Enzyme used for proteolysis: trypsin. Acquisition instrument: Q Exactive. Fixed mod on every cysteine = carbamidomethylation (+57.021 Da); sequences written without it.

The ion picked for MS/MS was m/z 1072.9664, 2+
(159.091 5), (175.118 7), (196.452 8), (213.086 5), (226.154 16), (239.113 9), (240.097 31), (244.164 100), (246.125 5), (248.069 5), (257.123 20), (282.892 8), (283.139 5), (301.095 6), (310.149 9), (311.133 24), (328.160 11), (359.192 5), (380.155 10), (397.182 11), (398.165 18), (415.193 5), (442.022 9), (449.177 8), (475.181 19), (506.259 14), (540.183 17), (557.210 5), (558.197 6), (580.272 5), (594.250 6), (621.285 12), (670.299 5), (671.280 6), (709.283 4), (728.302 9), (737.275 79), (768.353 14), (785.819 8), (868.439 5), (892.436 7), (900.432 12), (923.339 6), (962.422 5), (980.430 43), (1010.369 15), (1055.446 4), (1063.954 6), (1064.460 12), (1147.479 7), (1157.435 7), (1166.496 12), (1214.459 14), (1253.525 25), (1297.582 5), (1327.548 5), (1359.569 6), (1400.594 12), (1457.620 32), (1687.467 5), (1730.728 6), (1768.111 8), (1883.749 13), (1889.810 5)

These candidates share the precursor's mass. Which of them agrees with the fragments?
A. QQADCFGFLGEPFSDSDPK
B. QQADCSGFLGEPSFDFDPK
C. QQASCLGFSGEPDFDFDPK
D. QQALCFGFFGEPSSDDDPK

Candidate C.

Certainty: 99%
Fragment assignments: 213.086 int(PD), 226.154 y2-H2O, 239.113 b2-H2O, 240.097 b2-NH3, 244.164 y2, 248.069 int(SC), 257.123 b2, 310.149 b3-H2O, 311.133 b3-NH3, 328.160 b3, 359.192 y3, 397.182 b4-H2O, 398.165 b4-NH3, 415.193 b4, 475.181 int(PDFD), 506.259 y4, 557.210 b5-H2O, 558.197 b5-NH3, 621.285 y5, 670.299 b6-H2O, 671.280 b6-NH3, 728.302 b7-NH3, 737.275 int(PDFDFD), 768.353 y6, 980.430 y8, 1063.954 precursor-H2O 2+, 1064.460 precursor-H2O 2+ M+1, 1147.479 b11-H2O, 1166.496 y10, 1253.525 y11, 1359.569 b13-H2O, 1400.594 y12, 1457.620 y13, 1730.728 y15, 1883.749 b17-H2O